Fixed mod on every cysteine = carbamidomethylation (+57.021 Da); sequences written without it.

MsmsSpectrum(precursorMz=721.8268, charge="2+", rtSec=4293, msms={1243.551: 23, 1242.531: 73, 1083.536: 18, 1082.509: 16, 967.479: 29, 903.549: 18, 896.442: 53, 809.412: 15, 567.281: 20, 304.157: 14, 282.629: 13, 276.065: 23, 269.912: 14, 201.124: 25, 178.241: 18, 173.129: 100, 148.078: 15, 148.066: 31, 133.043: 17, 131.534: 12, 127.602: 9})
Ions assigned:
a2: 173.129
y10: 1242.531
y7: 896.442
y8: 967.479
b2: 201.124
internal CD: 276.065
y4: 567.281
imm. C(cam): 133.043
y9: 1082.509
y6: 809.412
Matches:
1. TVCDASELYQEK, 99%
Monoisotopic mass: 1441.6395 Da | Share of listed intensity explained: 67% | Bonds covered: 6 of 11 | Protein's organism: Caenorhabditis elegans

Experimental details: The specimen is from Caenorhabditis elegans. Recorded for this sample: material: whole body; genotype: wild type; treatment: Pseudomonas lurida MYb11; time: 12 h post L4 (young adult); medium: peptone-free medium plates. enzyme=trypsin. MS/MS on Orbitrap Fusion Lumos, fragmentation by HCD.